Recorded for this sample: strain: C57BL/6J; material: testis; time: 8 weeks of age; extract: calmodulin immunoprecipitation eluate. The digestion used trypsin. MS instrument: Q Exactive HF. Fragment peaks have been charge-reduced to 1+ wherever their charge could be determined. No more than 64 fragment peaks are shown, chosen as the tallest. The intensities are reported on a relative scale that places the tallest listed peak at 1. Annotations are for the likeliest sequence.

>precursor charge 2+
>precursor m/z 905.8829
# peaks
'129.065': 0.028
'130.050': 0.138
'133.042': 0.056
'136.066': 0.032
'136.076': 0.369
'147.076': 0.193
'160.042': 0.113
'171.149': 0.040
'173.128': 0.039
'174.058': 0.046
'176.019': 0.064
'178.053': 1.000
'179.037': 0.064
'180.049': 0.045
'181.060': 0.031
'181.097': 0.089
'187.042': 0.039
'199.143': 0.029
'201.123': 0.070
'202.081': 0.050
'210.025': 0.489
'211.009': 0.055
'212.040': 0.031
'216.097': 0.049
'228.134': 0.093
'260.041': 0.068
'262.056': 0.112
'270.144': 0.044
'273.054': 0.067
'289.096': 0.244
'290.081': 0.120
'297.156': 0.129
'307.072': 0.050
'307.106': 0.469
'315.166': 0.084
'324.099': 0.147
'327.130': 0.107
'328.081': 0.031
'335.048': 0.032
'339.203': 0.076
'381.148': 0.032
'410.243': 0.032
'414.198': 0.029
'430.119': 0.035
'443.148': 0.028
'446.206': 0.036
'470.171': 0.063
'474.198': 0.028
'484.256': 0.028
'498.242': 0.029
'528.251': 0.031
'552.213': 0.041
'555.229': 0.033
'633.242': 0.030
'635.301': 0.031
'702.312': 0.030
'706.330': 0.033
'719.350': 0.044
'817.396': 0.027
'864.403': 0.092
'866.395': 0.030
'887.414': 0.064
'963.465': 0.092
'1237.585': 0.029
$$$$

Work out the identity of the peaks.
147.08 y_1, 307.11 y_2, 470.17 y_3, 633.24 y_4, 228.13 b_2, 315.17 b_3, 887.41 b_8, 129.07 y_1-H2O, 130.05 y_1-NH3, 289.10 y_2-H2O, 290.08 y_2-NH3, 297.16 b_3-H2O, 410.24 b_4-H2O, 133.04 imm C(cam), 136.08 imm Y

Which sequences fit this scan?
INSLQSEDFGSYYC[Carbamidomethyl]Q
P(correct): 99%